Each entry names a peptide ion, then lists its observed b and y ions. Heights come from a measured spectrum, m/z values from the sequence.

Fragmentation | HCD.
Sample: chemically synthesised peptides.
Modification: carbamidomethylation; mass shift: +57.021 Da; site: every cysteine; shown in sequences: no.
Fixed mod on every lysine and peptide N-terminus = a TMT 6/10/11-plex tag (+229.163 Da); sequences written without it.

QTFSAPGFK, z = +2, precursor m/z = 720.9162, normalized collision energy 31
ion 358.23: 38 "b(1)"
ion 376.28: 18 "y(1)"
ion 459.28: 22 "b(2)"
ion 523.34: 5 "y(2)"
ion 580.37: 6 "y(3)"
ion 606.34: 18 "b(3)"
ion 677.42: 100 "y(4)"
ion 693.38: 32 "b(4)"
ion 748.46: 19 "y(5)"
ion 764.41: 44 "b(5)"
ion 835.49: 22 "y(6)"
ion 861.47: 1 "b(6)"
ion 918.49: 4 "b(7)"
ion 982.56: 16 "y(7)"
ion 1065.56: 8 "b(8)"
ion 1083.60: 27 "y(8)"

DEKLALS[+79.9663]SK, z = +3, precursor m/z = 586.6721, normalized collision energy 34
ion 345.20: 36 "b(1)"
ion 376.28: 47 "y(1)"
ion 416.25: 26 "b(3)++"
ion 463.31: 53 "y(2)"
ion 472.79: 59 "b(4)++"
ion 474.24: 16 "b(2)"
ion 508.31: 100 "b(5)++"
ion 564.86: 58 "b(6)++"
ion 630.31: 5 "y(3)"
ion 642.89: 13 "y(7)++"
ion 707.41: 7 "y(8)++"
ion 831.50: 9 "b(3)"
ion 1015.62: 16 "b(5)"

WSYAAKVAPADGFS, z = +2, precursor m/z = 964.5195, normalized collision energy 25
ion 416.25: 9 "b(1)"
ion 503.28: 4 "b(2)"
ion 593.26: 27 "y(6)"
ion 632.88: 14 "b(7)++"
ion 664.29: 9 "y(7)"
ion 666.34: 3 "b(3)"
ion 668.39: 41 "b(8)++"
ion 716.92: 1 "b(9)++"
ion 737.38: 3 "b(4)"
ion 752.44: 9 "b(10)++"
ion 763.36: 1 "y(8)"
ion 808.42: 2 "b(5)"
ion 809.95: 100 "b(11)++"
ion 838.46: 8 "b(12)++"
ion 912.00: 29 "b(13)++"
ion 1120.62: 1 "y(9)"
ion 1165.68: 2 "b(6)"
ion 1191.66: 1 "y(10)"
ion 1262.69: 1 "y(11)"
ion 1264.75: 4 "b(7)"
ion 1335.78: 8 "b(8)"
ion 1512.79: 2 "y(13)"

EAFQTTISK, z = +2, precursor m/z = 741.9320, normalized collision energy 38
ion 359.21: 100 "b(1)"
ion 376.28: 45 "y(1)"
ion 430.25: 75 "b(2)"
ion 463.31: 76 "y(2)"
ion 576.39: 26 "y(3)"
ion 577.32: 43 "b(3)"
ion 677.44: 28 "y(4)"
ion 705.38: 39 "b(4)"
ion 778.49: 32 "y(5)"
ion 806.42: 19 "b(5)"
ion 906.55: 14 "y(6)"
ion 907.47: 20 "b(6)"
ion 1020.56: 10 "b(7)"
ion 1053.61: 12 "y(7)"
ion 1107.59: 6 "b(8)"
ion 1124.65: 13 "y(8)"

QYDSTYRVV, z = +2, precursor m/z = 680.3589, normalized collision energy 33
ion 118.09: 1 "y(1)"
ion 217.15: 10 "y(2)"
ion 358.23: 34 "b(1)"
ion 373.26: 4 "y(3)"
ion 521.29: 10 "b(2)"
ion 536.32: 5 "y(4)"
ion 572.29: 91 "b(7)++"
ion 621.82: 23 "b(8)++"
ion 636.32: 100 "b(3)"
ion 723.35: 12 "b(4)"
ion 724.40: 90 "y(6)"
ion 824.40: 27 "b(5)"
ion 839.43: 8 "y(7)"
ion 987.46: 8 "b(6)"
ion 1002.49: 19 "y(8)"

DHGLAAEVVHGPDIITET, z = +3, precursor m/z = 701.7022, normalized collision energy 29
ion 120.07: 15 "y(1)"
ion 241.63: 2 "b(2)++"
ion 249.11: 8 "y(2)"
ion 270.14: 7 "b(3)++"
ion 326.68: 11 "b(4)++"
ion 345.20: 6 "b(1)"
ion 350.16: 9 "y(3)"
ion 362.20: 19 "b(5)++"
ion 397.72: 10 "b(6)++"
ion 462.24: 24 "b(7)++"
ion 463.24: 3 "y(4)"
ion 482.26: 5 "b(2)"
ion 511.78: 15 "b(8)++"
ion 539.28: 6 "b(3)"
ion 561.31: 7 "b(9)++"
ion 629.84: 19 "b(10)++"
ion 652.36: 6 "b(4)"
ion 658.35: 18 "b(11)++"
ion 723.40: 4 "b(5)"
ion 764.39: 100 "b(13)++"
ion 794.44: 3 "b(6)"
ion 820.93: 100 "b(14)++"
ion 877.48: 65 "b(15)++"
ion 923.48: 6 "b(7)"
ion 928.00: 12 "b(16)++"
ion 992.52: 7 "b(17)++"
ion 1022.55: 6 "b(8)"
ion 1121.62: 17 "b(9)"
ion 1258.67: 5 "b(10)"

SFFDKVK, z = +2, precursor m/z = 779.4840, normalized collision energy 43
ion 317.20: 77 "b(1)"
ion 376.28: 91 "y(1)"
ion 464.27: 40 "b(2)"
ion 475.34: 47 "y(2)"
ion 542.32: 5 "b(5)++"
ion 547.85: 3 "y(5)++"
ion 611.34: 19 "b(3)"
ion 621.39: 4 "y(6)++"
ion 726.37: 100 "b(4)"
ion 832.60: 35 "y(3)"
ion 947.63: 6 "y(4)"
ion 1083.62: 12 "b(5)"
ion 1094.70: 5 "y(5)"
ion 1182.69: 5 "b(6)"
ion 1241.77: 4 "y(6)"

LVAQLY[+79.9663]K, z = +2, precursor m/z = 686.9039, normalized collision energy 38
ion 343.25: 100 "b(1)"
ion 376.28: 57 "y(1)"
ion 442.32: 76 "b(2)"
ion 513.36: 44 "b(3)"
ion 619.31: 25 "y(2)"
ion 641.42: 37 "b(4)"
ion 732.39: 26 "y(3)"
ion 754.50: 18 "b(5)"
ion 860.45: 4 "y(4)"
ion 931.49: 41 "y(5)"
ion 997.53: 11 "b(6)"
ion 1030.55: 25 "y(6)"